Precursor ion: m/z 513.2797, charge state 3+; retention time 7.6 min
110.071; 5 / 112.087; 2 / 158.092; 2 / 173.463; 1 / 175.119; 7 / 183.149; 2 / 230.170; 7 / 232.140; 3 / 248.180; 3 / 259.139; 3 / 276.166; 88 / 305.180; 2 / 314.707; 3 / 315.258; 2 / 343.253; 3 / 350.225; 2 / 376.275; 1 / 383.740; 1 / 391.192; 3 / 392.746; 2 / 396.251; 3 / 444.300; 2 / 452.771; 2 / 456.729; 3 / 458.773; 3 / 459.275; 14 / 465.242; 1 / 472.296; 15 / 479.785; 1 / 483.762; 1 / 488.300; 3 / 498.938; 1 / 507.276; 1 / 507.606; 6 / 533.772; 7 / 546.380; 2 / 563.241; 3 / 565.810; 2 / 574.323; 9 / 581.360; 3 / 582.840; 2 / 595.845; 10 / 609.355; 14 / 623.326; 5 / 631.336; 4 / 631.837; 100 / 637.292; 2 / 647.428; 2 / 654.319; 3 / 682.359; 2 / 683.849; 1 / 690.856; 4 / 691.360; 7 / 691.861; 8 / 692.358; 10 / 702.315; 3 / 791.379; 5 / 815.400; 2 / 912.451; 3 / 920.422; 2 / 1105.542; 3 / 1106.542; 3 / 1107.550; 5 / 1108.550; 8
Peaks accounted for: y(1) (175.119); y(2) (276.166); y(3) (391.192); y(5) (563.241); y(8)²⁺ (465.242); y(9)²⁺ (533.772); b(1) (343.253); b(2) (472.296); b(3) (609.355); b(3)²⁺ (305.180); b(6)²⁺ (488.300); b(8)²⁺ (574.323); b(9)²⁺ (631.837); b(10)²⁺ (682.359); y(1)-NH3 (158.092); y(2)-NH3 (259.139); y(6)-NH3 (702.315); y(7)-NH3 (815.400); y(8)-NH3 (912.451); y(8)-NH3²⁺ (456.729); b(6)-NH3²⁺ (479.785); b(8)-NH3²⁺ (565.810); b(9)-NH3²⁺ (623.326); a(1) (315.258); a(2) (444.300); a(3) (581.360); parent-H2O³⁺ (507.276); parent-NH3³⁺ (507.606); internal-PIRGDD (654.319); imm H (110.071); imm R-NH3 (112.087); cleaved tag (230.170)
Possible identities:
- [TMT6plex]-IEHPIRGDDTR | confident
Calculated mass: 1536.8211 Da | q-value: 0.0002 | From protein: PHD-type domain-containing protein (CTHT_0034950, G0S6H6) | Protein positions: 70-80 | Organism: Chaetomium thermophilum

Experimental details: In terms of species, the sample is from Thermochaetoides thermophila. Sample details: strain: CGMCC 3.17990; material: mycelium; medium: CCM medium; time: 3 days growth; temperature: 30, 50 and 55 °C mixed in one TMT set; fraction: 10. The protein sample was treated with trypsin for digestion. Mass spectrometer Q Exactive Plus, fragmentation HCD.